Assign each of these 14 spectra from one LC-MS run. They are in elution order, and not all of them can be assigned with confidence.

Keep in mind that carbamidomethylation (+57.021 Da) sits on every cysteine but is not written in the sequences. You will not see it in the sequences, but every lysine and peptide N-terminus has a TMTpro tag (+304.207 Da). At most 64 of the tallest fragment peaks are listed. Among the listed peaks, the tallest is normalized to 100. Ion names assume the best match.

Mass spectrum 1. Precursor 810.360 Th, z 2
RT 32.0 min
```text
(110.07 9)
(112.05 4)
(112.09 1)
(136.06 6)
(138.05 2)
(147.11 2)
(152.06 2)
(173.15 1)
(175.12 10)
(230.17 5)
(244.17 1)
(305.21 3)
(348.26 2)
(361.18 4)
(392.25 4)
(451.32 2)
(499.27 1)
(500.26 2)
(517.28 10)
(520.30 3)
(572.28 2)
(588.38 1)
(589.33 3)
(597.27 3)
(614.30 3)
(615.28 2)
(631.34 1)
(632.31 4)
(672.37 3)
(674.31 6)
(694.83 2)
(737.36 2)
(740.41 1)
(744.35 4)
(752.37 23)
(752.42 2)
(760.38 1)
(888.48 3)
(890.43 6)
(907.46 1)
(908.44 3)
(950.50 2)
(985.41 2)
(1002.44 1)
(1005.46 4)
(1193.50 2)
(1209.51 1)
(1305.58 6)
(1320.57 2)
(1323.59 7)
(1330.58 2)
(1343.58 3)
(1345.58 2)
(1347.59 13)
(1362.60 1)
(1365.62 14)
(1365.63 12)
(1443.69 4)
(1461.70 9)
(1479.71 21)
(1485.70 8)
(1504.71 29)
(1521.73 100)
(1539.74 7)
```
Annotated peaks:
* 112.09 = Imm-R-NH3
* 175.12 = y1+
* 305.21 = intact tag
* 361.18 = y3+
* 392.25 = b1+
* 499.27 = y4-H2O+
* 500.26 = y4-NH3+
* 517.28 = y4+
* 520.30 = b2+
* 589.33 = b3-H3PO4+
* 614.30 = y5-H2O+
* 615.28 = y5-NH3+
* 632.31 = y5+
* 674.31 = b9-H3PO4++
* 890.43 = b5-H3PO4+
* 1002.44 = y8-H3PO4+
* 1005.46 = b6-H3PO4+
Peptide: SQS(ph)WDDRGER, 0.99
Residues the ladder does not order: S3-D5, G8-E9

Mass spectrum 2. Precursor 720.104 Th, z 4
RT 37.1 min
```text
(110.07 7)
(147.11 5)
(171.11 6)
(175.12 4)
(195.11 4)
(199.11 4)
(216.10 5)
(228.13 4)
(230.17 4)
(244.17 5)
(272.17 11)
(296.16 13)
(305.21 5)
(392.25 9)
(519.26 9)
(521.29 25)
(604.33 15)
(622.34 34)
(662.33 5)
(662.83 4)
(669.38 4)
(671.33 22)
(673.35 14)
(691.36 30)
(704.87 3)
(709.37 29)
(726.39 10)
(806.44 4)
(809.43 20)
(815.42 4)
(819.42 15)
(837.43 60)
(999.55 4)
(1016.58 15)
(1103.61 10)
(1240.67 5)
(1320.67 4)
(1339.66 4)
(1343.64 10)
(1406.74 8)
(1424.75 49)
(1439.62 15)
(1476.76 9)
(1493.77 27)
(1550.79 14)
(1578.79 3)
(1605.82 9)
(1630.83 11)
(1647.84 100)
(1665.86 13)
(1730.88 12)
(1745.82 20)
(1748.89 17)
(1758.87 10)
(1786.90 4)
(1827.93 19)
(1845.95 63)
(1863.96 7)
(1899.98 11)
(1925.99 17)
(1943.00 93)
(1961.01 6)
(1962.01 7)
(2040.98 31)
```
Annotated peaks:
* 110.07 = Imm-H
* 171.11 = int PT-CO
* 175.12 = y1+
* 195.11 = int PP
* 199.11 = int PT
* 216.10 = int SQ
* 272.17 = y2+
* 296.16 = int PPT
* 305.21 = intact tag
* 392.25 = b1+
* 521.29 = b2+
* 604.33 = b3-H2O+
* 622.34 = b3+
* 669.38 = y6+
* 691.36 = b4-H2O+
* 709.37 = b4+
* 806.44 = y7+
* 809.43 = a5+
* 819.42 = b5-H2O+
* 837.43 = b5+
* 999.55 = y9-NH3+
* 1016.58 = y9+
* 1103.61 = y10+
* 1240.67 = y11+
* 1343.64 = b23-NH3++
* 1406.74 = y13-H2O+
* 1424.75 = y13+
* 1493.77 = y14-H3PO4+
* 1550.79 = y15-H3PO4+
* 1647.84 = y16-H3PO4+
* 1745.82 = y16+
* 1748.89 = y17-H3PO4+
* 1845.95 = y18-H3PO4+
* 1943.00 = y19-H3PO4+
* 2040.98 = y19+
Peptide: SETSQPPTPGS(ph)PSHSPLHSGPRPR, 0.98
Residues the ladder does not order: P6-T8, P9-S11, P12-S13, P16-L17, S19-R22

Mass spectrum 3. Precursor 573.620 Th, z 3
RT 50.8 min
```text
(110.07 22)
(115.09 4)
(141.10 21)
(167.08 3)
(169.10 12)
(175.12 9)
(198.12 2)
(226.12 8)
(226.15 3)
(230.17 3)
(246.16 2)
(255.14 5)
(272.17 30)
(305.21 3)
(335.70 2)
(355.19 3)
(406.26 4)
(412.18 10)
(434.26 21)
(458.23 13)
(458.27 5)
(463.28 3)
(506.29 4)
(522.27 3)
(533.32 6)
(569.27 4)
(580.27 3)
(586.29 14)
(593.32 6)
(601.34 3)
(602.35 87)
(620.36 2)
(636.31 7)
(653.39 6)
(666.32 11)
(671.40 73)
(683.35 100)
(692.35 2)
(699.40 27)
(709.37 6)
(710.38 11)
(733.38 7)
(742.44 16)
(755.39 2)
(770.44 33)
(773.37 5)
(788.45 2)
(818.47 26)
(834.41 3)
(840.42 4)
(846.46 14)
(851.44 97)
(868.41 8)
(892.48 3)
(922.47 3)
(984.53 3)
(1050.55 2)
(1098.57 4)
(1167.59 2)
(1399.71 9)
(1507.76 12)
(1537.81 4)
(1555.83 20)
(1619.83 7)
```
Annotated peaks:
* 141.10 = int PA-CO
* 169.10 = int PA
* 175.12 = y1+
* 198.12 = int PQ-CO
* 226.12 = int PQ
* 255.14 = y2-NH3+
* 272.17 = y2+
* 305.21 = intact tag
* 406.26 = a1+
* 412.18 = int PQGE
* 434.26 = b1+
* 458.23 = y4+
* 533.32 = b2+
* 569.27 = y5-NH3+
* 580.27 = int PAPQGE
* 586.29 = y5+
* 602.35 = b3-H3PO4+
* 666.32 = y6-NH3+
* 683.35 = y6+
* 699.40 = b4-H3PO4+
* 770.44 = b5-H3PO4+
* 834.41 = y8-NH3+
* 840.42 = a5+
* 851.44 = y8+
* 868.41 = b5+
* 922.47 = y9+
Peptide: EVS(ph)PAPAPQGEPR, 0.99
Residues the ladder does not order: S3-P4, P6-A7, G10-E11

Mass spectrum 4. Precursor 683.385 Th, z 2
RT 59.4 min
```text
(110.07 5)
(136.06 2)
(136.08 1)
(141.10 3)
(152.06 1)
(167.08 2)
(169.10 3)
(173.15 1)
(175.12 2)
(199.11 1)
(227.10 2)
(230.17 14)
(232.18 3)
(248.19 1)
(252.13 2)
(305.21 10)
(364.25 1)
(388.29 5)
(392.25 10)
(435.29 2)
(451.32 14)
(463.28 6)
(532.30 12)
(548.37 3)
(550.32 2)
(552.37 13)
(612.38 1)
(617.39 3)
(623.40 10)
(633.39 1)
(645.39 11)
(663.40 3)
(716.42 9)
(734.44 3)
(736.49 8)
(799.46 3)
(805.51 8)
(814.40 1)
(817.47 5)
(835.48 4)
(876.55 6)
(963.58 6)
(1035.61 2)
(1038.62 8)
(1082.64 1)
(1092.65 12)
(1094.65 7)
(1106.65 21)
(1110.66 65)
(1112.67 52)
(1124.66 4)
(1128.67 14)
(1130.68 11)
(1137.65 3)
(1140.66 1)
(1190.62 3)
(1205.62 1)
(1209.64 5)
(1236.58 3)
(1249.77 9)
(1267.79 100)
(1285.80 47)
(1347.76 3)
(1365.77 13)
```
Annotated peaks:
* 305.21 = intact tag
* 364.25 = a1+
* 392.25 = b1+
* 435.29 = a2+
* 451.32 = y1+
* 463.28 = b2+
* 532.30 = b3-H3PO4+
* 552.37 = y2+
* 623.40 = y3+
* 645.39 = b4-H3PO4+
* 716.42 = b5-H3PO4+
* 736.49 = y4+
* 805.51 = y5-H3PO4+
* 814.40 = b5+
* 817.47 = b6-H3PO4+
* 876.55 = y6-H3PO4+
* 1365.77 = p+
Peptide: SAS(ph)LATK, 0.99
Residues the ladder does not order: none

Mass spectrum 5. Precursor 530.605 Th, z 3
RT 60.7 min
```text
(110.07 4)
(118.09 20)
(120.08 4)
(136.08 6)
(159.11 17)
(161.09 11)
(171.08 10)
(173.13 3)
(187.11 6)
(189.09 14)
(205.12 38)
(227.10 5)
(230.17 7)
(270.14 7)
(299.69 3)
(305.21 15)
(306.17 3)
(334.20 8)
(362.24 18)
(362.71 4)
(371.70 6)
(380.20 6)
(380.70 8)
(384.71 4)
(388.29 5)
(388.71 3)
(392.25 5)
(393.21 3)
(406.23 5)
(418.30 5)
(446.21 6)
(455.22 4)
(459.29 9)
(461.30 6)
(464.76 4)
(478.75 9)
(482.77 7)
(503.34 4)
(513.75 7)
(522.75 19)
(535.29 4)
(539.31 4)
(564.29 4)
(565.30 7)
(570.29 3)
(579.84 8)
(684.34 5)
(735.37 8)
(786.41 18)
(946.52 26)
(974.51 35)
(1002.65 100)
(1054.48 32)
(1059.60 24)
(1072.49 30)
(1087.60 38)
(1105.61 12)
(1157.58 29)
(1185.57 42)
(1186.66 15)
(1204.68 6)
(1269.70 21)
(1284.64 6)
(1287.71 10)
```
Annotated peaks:
* 110.07 = Imm-H
* 118.09 = y1+
* 136.08 = Imm-Y
* 187.11 = y2-H2O+
* 205.12 = y2+
* 299.69 = b2++
* 305.21 = intact tag
* 306.17 = y3+
* 334.20 = b3-H3PO4++
* 362.71 = b4-H3PO4++
* 406.23 = b5-H3PO4++
* 446.21 = b5-H2O++
* 455.22 = b5++
* 684.34 = b9-H2O++
* 974.51 = b6-H3PO4+
* 1054.48 = b6-H2O+
* 1072.49 = b6+
* 1087.60 = b7-H3PO4+
* 1157.58 = a7+
* 1185.57 = b7+
* 1186.66 = b8-H3PO4+
* 1284.64 = b8+
* 1287.71 = b9-H3PO4+
Peptide: RHS(ph)GSYLVTSV, 0.99
Residues the ladder does not order: R1-H2, S3-S5

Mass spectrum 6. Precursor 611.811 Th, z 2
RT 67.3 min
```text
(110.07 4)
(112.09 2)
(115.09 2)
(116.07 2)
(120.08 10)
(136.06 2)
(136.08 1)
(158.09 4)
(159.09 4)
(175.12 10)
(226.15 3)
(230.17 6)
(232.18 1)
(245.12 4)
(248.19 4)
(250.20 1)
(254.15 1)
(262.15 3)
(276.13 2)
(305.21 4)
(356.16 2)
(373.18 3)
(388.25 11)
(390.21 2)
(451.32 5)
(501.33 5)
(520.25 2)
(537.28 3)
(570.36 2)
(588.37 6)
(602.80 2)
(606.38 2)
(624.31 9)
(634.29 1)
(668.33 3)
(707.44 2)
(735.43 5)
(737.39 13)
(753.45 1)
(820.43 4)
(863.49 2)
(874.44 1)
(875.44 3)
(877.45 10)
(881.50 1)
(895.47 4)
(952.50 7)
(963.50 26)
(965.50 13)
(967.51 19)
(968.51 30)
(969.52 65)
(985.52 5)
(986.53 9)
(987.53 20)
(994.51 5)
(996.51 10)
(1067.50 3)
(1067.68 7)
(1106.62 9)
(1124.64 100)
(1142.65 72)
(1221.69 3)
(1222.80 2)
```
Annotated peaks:
* 112.09 = Imm-R-NH3
* 120.08 = Imm-F
* 158.09 = y1-NH3+
* 175.12 = y1+
* 245.12 = y2-NH3+
* 262.15 = y2+
* 305.21 = intact tag
* 373.18 = y3-NH3+
* 390.21 = y3+
* 501.33 = b2-H3PO4+
* 520.25 = y4-NH3+
* 537.28 = y4+
* 588.37 = b3-H3PO4+
* 602.80 = p-H2O++
* 624.31 = y5+
* 668.33 = b3-H2O+
* 735.43 = b4-H3PO4+
* 737.39 = y6+
* 863.49 = b5-H3PO4+
Peptide: T(ph)ISFQSR, 0.90
Residues the ladder does not order: none

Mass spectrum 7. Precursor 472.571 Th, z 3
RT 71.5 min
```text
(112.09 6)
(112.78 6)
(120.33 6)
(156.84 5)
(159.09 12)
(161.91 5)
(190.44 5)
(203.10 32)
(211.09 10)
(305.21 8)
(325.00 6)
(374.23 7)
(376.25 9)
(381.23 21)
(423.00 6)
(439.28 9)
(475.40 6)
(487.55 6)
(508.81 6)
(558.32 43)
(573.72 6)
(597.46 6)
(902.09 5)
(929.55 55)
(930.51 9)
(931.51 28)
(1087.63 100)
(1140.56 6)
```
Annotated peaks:
* 112.09 = Imm-R-NH3
* 159.09 = Imm-W
* 203.10 = y2+
* 305.21 = intact tag
* 376.25 = b1+
* 381.23 = b4++
* 558.32 = b7-H3PO4++
* 929.55 = b6-H3PO4+
Peptide: ATQRVS(ph)WPS, 0.98
Residues the ladder does not order: T2-R4, V5-W7, P8-S9

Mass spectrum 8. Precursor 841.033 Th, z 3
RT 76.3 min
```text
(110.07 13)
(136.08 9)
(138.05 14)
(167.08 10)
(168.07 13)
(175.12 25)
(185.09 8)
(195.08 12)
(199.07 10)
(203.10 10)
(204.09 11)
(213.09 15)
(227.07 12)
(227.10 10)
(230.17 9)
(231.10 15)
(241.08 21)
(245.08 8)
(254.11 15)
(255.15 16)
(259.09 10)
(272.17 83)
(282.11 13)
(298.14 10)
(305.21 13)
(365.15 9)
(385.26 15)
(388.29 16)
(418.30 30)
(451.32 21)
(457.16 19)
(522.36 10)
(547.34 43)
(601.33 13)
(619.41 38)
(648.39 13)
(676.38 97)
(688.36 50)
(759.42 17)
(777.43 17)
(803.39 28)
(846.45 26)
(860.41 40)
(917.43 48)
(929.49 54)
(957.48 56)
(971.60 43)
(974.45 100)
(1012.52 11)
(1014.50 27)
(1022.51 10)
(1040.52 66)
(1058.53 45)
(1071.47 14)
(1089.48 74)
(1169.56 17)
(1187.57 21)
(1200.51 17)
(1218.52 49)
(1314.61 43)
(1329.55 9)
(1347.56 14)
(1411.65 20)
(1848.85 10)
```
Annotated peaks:
* 175.12 = y1+
* 203.10 = int ET-CO
* 213.09 = int ET-H2O
* 227.07 = int ED-H2O
* 231.10 = int ET
* 241.08 = int EE-H2O
* 245.08 = int ED
* 255.15 = y2-NH3+
* 259.09 = int EE
* 272.17 = y2+
* 305.21 = intact tag
* 385.26 = y3+
* 418.30 = b1+
* 547.34 = b2+
* 601.33 = y5+
* 648.39 = a3+
* 676.38 = b3+
* 688.36 = y6+
* 759.42 = b4-H2O+
* 777.43 = b4+
* 803.39 = y7+
* 846.45 = b5-H3PO4+
* 860.41 = y8+
* 917.43 = y9+
* 974.45 = y10+
* 1071.47 = y11-H2O+
* 1089.48 = y11+
* 1200.51 = y12-H2O+
* 1218.52 = y12+
* 1329.55 = y13-H2O+
* 1347.56 = y13+
Peptide: LEETS(ph)ETEEDGGGDSDTLPR, 0.90 or LEETSET(ph)EEDGGGDSDTLPR, 0.05
The site of the modification is ambiguous.
Residues the ladder does not order: S5-T7, D16-T17

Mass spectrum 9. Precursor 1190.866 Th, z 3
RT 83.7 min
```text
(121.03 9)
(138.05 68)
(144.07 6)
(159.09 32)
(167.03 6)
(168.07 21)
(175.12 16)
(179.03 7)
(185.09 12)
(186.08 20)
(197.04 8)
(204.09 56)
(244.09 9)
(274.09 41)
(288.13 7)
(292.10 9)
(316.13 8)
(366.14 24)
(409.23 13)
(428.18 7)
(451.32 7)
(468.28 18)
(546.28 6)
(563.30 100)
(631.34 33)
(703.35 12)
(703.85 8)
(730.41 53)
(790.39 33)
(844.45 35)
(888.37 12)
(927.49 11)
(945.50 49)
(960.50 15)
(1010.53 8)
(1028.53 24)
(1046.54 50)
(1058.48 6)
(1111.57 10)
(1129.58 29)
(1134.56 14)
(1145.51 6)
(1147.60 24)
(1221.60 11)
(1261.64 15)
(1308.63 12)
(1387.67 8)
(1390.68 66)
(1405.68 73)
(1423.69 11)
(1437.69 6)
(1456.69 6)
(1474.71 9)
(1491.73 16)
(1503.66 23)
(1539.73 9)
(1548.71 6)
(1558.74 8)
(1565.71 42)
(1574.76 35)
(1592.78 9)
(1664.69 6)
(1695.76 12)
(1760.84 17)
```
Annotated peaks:
* 159.09 = Imm-W
* 175.12 = y1+
* 185.09 = int PS
* 244.09 = int NE
* 288.13 = int TW
* 316.13 = int WE
* 409.23 = y3+
* 468.28 = b1+
* 546.28 = y5-NH3+
* 563.30 = y5+
* 631.34 = b2+
* 730.41 = b3+
* 790.39 = y8-H3PO4+
* 844.45 = b4+
* 888.37 = y8+
* 927.49 = b5-H2O+
* 945.50 = b5+
* 960.50 = y10-H3PO4+
* 1028.53 = b6-H2O+
* 1046.54 = b6+
* 1058.48 = y10+
* 1129.58 = b7-H2O+
* 1134.56 = y12-H3PO4+
* 1145.51 = y11+
* 1147.60 = b7+
* 1221.60 = y13-H3PO4+
* 1261.64 = b8+
* 1308.63 = y14-H3PO4+
* 1390.68 = b9+
* 1405.68 = y15-H3PO4+
* 1474.71 = b10-NH3+
* 1491.73 = b10+
* 1503.66 = y15+
* 1565.71 = y16-H3PO4+
* 1574.76 = b11-H2O+
* 1592.78 = b11+
* 1760.84 = b12-H2O+
Peptide: YYVNTTTNETTWECPSSSSGISAS(ph)PGPHR, 0.95
Residues the ladder does not order: W12-C14, P15-S18, G20-I21, S22-S24, P25-G26, P27-H28

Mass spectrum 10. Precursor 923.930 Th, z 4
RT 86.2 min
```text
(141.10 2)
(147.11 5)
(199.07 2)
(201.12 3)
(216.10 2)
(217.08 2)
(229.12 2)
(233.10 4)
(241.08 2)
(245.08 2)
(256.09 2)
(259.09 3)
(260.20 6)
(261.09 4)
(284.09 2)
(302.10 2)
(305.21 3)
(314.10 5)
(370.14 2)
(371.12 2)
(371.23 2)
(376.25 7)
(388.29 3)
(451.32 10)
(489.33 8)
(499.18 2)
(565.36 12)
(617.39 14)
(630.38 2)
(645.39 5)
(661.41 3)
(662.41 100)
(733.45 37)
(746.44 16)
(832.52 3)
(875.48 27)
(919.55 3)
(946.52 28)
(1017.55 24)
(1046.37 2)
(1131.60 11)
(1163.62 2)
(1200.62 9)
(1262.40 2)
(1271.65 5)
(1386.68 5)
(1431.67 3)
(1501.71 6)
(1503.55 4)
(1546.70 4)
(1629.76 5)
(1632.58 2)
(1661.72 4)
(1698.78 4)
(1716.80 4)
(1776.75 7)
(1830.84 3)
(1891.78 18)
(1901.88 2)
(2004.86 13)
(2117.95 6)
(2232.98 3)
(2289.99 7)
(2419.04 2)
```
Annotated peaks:
* 199.07 = int TD-H2O
* 201.12 = int SL
* 216.10 = int QS
* 217.08 = int TD
* 229.12 = int LD
* 241.08 = int EE-H2O
* 245.08 = int DE
* 259.09 = int EE
* 302.10 = int ADD
* 305.21 = intact tag
* 376.25 = b1+
* 451.32 = y1+
* 489.33 = b2+
* 565.36 = y2+
* 617.39 = b3+
* 645.39 = y3-NH3+
* 662.41 = y3+
* 733.45 = y4+
* 746.44 = b4+
* 832.52 = y5+
* 875.48 = b5+
* 919.55 = y6+
* 946.52 = b6+
* 1017.55 = b7+
* 1131.60 = b8+
* 1163.62 = y8+
* 1200.62 = b9-H3PO4+
* 1271.65 = b10-H3PO4+
* 1386.68 = b11-H3PO4+
* 1501.71 = b12-H3PO4+
* 1629.76 = b13-H3PO4+
* 1716.80 = b14-H3PO4+
* 1830.84 = b16-H3PO4+
* 1901.88 = b17-H3PO4+
Peptide: ALQEEAANS(ph)ADDQSGGANTDSLDESVAPNK, 0.99
Residues the ladder does not order: S9-L22, D23-E24

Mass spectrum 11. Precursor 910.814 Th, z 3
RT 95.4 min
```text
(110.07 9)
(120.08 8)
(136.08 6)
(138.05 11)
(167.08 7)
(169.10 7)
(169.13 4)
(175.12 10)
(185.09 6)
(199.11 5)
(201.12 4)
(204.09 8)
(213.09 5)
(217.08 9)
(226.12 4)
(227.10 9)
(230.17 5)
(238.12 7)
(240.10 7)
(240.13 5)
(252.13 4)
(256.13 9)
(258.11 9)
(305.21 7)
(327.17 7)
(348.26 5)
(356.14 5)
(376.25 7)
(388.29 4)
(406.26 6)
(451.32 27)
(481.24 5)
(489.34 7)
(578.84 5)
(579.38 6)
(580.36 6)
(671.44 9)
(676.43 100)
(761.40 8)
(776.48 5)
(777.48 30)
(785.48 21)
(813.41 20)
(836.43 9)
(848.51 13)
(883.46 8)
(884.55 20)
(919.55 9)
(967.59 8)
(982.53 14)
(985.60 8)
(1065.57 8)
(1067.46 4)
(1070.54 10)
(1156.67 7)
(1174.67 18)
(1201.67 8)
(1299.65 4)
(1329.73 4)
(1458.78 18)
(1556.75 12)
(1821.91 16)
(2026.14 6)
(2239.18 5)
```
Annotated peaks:
* 167.08 = int PS-H2O
* 185.09 = int PS
* 199.11 = int TP
* 201.12 = int VT
* 217.08 = int SE
* 226.12 = int PQ
* 227.10 = int EP
* 238.12 = int PSA-H2O
* 240.10 = int EQ-H2O
* 256.13 = int PSA
* 258.11 = int EQ
* 305.21 = intact tag
* 327.17 = int TPQ
* 348.26 = a1+
* 376.25 = b1+
* 451.32 = y1+
* 489.34 = b2+
* 578.84 = y9-H2O++
* 579.38 = y2+
* 671.44 = b4-H3PO4+
* 676.43 = y3+
* 777.48 = y4+
* 785.48 = b5-H3PO4+
* 848.51 = y5+
* 883.46 = b5+
* 884.55 = b6-H3PO4+
* 919.55 = y6+
* 982.53 = b6+
* 985.60 = b7-H3PO4+
* 1065.57 = b7-H2O+
* 1156.67 = y9-H2O+
* 1174.67 = y9+
* 1201.67 = b9-H3PO4+
* 1299.65 = b9+
* 1329.73 = b10-H3PO4+
* 1458.78 = b11-H3PO4+
* 1556.75 = b11+
Peptide: ALS(ph)LNVTSEQEPSAAATPQK, 0.99
Residues the ladder does not order: S3-N5, T7-E9, Q10-E11, P12-A14

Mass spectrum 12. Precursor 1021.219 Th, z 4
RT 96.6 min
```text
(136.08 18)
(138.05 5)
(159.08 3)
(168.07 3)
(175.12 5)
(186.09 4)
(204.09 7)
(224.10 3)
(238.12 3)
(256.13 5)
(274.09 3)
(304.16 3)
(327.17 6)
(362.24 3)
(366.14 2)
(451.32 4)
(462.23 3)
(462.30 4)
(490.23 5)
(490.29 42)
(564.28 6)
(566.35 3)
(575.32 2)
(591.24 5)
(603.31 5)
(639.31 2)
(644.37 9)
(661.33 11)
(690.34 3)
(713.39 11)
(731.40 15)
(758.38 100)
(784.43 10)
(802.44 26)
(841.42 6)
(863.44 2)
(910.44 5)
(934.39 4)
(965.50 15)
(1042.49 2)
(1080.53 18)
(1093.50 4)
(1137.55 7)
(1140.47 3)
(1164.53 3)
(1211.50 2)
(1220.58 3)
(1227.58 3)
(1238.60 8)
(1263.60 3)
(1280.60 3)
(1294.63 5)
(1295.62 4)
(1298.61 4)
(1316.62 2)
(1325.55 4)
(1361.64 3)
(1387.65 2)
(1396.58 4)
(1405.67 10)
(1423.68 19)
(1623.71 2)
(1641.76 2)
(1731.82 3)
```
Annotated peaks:
* 136.08 = Imm-Y
* 159.08 = int SA
* 175.12 = y1+
* 186.09 = int GQ
* 238.12 = int PSA-H2O
* 256.13 = int PSA
* 304.16 = y2+
* 327.17 = int PSAA
* 362.24 = b1+
* 462.30 = a2+
* 490.23 = int PSAAY
* 490.29 = b2+
* 564.28 = y4+
* 591.24 = int PGSAYD
* 603.31 = int PSAAYL
* 644.37 = b4+
* 661.33 = y5+
* 713.39 = b5-H2O+
* 731.40 = b5+
* 758.38 = y6+
* 784.43 = b6-H2O+
* 802.44 = b6+
* 841.42 = y7-H3PO4+
* 965.50 = b7+
* 1042.49 = y9-H3PO4+
* 1080.53 = b8+
* 1137.55 = b9+
* 1140.47 = y9+
* 1211.50 = y10+
* 1220.58 = b10-H2O+
* 1227.58 = y11-H3PO4+
* 1238.60 = b10+
* 1295.62 = b11+
* 1298.61 = y12-H3PO4+
* 1325.55 = y11+
* 1396.58 = y12+
* 1405.67 = b12-H2O+
* 1423.68 = b12+
* 1623.71 = y15+
* 1731.82 = b16-H2O+
Peptide: GQPGSAYDGTGQPSAAYLSMSQGAVANANST(ph)PPPYER, 0.95 or GQPGSAYDGTGQPSAAYLSMSQGAVANANS(ph)TPPPYER, 0.05
The site of the modification is ambiguous.
Residues the ladder does not order: P3-G4, P13-Q22, G23-V25, N29-T31, P34-Y35

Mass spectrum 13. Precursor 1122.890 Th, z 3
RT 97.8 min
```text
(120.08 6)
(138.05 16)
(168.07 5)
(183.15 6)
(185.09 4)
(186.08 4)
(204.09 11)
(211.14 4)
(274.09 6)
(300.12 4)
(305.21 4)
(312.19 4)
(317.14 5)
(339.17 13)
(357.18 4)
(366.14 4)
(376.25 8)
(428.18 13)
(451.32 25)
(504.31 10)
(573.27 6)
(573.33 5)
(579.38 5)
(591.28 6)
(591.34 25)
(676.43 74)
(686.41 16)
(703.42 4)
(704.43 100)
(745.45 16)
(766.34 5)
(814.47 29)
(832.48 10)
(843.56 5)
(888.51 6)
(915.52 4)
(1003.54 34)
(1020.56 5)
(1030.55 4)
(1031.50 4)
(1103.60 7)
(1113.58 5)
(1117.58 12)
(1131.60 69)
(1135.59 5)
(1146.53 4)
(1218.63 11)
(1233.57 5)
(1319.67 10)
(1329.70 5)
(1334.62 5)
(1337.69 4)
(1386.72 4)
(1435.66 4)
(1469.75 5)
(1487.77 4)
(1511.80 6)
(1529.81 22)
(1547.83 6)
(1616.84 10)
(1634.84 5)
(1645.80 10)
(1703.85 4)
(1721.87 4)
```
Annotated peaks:
* 120.08 = Imm-F
* 183.15 = int LP-CO
* 185.09 = int PS
* 211.14 = int LP
* 300.12 = int PSD
* 305.21 = intact tag
* 312.19 = int PLT
* 357.18 = int PTGT
* 376.25 = b1+
* 428.18 = int PSDQ
* 451.32 = y1+
* 504.31 = b2+
* 573.33 = b3-H2O+
* 579.38 = y2+
* 591.28 = int PTGTFS
* 591.34 = b3+
* 676.43 = y3+
* 686.41 = b4-H2O+
* 704.43 = b4+
* 745.45 = y4-H3PO4+
* 832.48 = y5-H3PO4+
* 888.51 = b6+
* 1003.54 = b7+
* 1031.50 = y6+
* 1103.60 = a8+
* 1113.58 = b8-H2O+
* 1131.60 = b8+
* 1135.59 = y8-H3PO4+
* 1146.53 = y7+
* 1233.57 = y8+
* 1329.70 = b10+
* 1334.62 = y9+
* 1337.69 = y10-H3PO4+
* 1386.72 = b11+
* 1435.66 = y10+
* 1469.75 = b12-H2O+
* 1487.77 = b12+
* 1547.83 = y12-H3PO4+
* 1634.84 = b13+
* 1645.80 = y12+
* 1703.85 = b14-H2O+
* 1721.87 = b14+
Peptide: AQSLPSDQPTGTFSPLTTSDTSS(ph)PQK, 0.98
Residues the ladder does not order: P5-S6, P9-T10, P15-L16, T21-S23

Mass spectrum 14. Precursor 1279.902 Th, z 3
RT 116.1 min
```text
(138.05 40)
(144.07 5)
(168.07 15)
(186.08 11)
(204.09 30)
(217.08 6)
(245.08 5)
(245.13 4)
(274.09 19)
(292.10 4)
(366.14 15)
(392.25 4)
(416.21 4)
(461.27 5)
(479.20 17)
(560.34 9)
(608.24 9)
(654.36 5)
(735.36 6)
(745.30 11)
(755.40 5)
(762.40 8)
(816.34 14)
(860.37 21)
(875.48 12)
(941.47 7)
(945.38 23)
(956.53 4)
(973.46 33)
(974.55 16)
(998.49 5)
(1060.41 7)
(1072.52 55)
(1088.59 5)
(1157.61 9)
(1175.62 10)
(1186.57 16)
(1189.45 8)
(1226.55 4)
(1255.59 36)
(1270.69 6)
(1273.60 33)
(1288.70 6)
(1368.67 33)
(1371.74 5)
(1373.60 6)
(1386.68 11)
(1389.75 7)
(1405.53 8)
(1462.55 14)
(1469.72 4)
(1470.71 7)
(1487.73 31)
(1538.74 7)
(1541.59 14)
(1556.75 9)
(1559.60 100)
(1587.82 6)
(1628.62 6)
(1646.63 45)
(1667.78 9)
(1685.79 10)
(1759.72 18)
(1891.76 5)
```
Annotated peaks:
* 217.08 = int SE
* 245.08 = int ED
* 245.13 = int ML
* 392.25 = b1+
* 416.21 = int NSLT
* 461.27 = b2-H3PO4+
* 479.20 = y4+
* 560.34 = b3-H3PO4+
* 608.24 = y5+
* 745.30 = y6+
* 762.40 = b5-H3PO4+
* 816.34 = y7+
* 860.37 = b5+
* 875.48 = b6-H3PO4+
* 945.38 = y8+
* 973.46 = b6+
* 974.55 = b7-H3PO4+
* 1060.41 = y9+
* 1072.52 = b7+
* 1088.59 = b8-H3PO4+
* 1175.62 = b9-H3PO4+
* 1186.57 = b8+
* 1189.45 = y10+
* 1255.59 = b9-H2O+
* 1273.60 = b9+
* 1288.70 = b10-H3PO4+
* 1368.67 = b10-H2O+
* 1386.68 = b10+
* 1389.75 = b11-H3PO4+
* 1405.53 = y12+
* 1462.55 = y13+
* 1469.72 = b11-H2O+
* 1470.71 = b11-NH3+
* 1487.73 = b11+
* 1541.59 = y14-H2O+
* 1556.75 = b12-H2O+
* 1559.60 = y14+
* 1628.62 = y15-H2O+
* 1646.63 = y15+
* 1685.79 = b13-H2O+
* 1759.72 = y16+
Peptide: SS(ph)VSDLVNSLTSEMLMLSPGSEEDEAHEGCSR, 0.65 or SSVS(ph)DLVNSLTSEMLMLSPGSEEDEAHEGCSR, 0.25 or S(ph)SVSDLVNSLTSEMLMLSPGSEEDEAHEGCSR, 0.10
The site of the modification is ambiguous.

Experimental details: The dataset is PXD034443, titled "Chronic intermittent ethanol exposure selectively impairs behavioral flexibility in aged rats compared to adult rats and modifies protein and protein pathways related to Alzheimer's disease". Organism(s): Rattus norvegicus. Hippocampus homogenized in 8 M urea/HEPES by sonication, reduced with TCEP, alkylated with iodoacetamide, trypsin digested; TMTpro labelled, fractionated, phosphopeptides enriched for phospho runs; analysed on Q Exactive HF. Digest: trypsin. The data come from Q Exactive HF.